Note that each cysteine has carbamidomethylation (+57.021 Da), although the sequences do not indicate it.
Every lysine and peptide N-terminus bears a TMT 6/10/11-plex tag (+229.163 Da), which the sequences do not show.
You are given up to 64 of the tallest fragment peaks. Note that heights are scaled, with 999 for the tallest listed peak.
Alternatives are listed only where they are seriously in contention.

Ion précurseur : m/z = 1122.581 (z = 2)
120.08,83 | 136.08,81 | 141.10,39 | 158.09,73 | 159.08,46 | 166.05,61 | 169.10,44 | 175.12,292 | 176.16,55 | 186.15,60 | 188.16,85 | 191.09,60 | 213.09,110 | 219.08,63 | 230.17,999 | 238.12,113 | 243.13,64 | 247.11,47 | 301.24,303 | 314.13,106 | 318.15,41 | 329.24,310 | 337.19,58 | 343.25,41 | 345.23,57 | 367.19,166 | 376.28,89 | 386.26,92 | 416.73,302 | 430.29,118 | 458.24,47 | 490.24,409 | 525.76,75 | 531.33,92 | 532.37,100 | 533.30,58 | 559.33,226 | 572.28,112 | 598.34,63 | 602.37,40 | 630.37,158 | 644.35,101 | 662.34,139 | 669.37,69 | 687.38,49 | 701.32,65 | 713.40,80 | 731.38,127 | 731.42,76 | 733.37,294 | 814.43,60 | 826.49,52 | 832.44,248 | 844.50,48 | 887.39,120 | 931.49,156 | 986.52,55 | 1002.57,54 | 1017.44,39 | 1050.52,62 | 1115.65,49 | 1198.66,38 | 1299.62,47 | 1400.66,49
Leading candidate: VTEATITGLIQ(+0.98)GEEYSFR
Match confidence: 0.98
Close rivals: -
Mods: deamidation on Q11
Chemical formula: C97[13C]4H159N22[15N]O34
Share of listed intensity explained: 47%
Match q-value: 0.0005
Protein match: Titin (Ttn, A2ASS6)
Residues: 23892-23909
Residues the ladder does not order: I10-Q11, G12-E13, Y15-F17
Matched peaks:
120.08,83 = immonium F | 136.08,81 = immonium Y | 141.10,39 = unassigned | 158.09,73 = y(1)-NH3 | 159.08,46 = unassigned | 166.05,61 = unassigned | 169.10,44 = unassigned | 175.12,292 = y(1) | 176.16,55 = unassigned | 186.15,60 = unassigned | 188.16,85 = unassigned | 191.09,60 = unassigned | 213.09,110 = unassigned | 219.08,63 = unassigned | 230.17,999 = whole tag | 238.12,113 = unassigned | 243.13,64 = unassigned | 247.11,47 = unassigned | 301.24,303 = a(1) | 314.13,106 = unassigned | 318.15,41 = unassigned | 329.24,310 = b(1) | 337.19,58 = unassigned | 343.25,41 = unassigned | 345.23,57 = unassigned | 367.19,166 = unassigned | 376.28,89 = unassigned | 386.26,92 = unassigned | 416.73,302 = unassigned | 430.29,118 = b(2) | 458.24,47 = unassigned | 490.24,409 = unassigned | 525.76,75 = unassigned | 531.33,92 = a(3) | 532.37,100 = unassigned | 533.30,58 = unassigned | 559.33,226 = b(3) | 572.28,112 = y(4) | 598.34,63 = unassigned | 602.37,40 = a(4) | 630.37,158 = b(4) | 644.35,101 = unassigned | 662.34,139 = unassigned | 669.37,69 = unassigned | 687.38,49 = unassigned | 701.32,65 = y(5) | 713.40,80 = b(5)-H2O | 731.38,127 = unassigned | 731.42,76 = b(5) | 733.37,294 = unassigned | 814.43,60 = unassigned | 826.49,52 = b(6)-H2O | 832.44,248 = unassigned | 844.50,48 = b(6) | 887.39,120 = y(7) | 931.49,156 = unassigned | 986.52,55 = unassigned | 1002.57,54 = b(8) | 1017.44,39 = unassigned | 1050.52,62 = unassigned | 1115.65,49 = b(9) | 1198.66,38 = unassigned | 1299.62,47 = y(11) | 1400.66,49 = y(12)

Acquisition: The sample is from Mus musculus. The sample: strain: C57BL/6 background; material: tibialis anterior muscle; health: mixed: healthy and Duchenne muscular dystrophy models; time: 80 weeks of age; multiplexed genotypes: wild type, mdx, mdx52 (3 mice each); fraction: IEF fraction 25. Protein digestion was performed with trypsin. The spectra come from Q Exactive, and fragmentation was by HCD.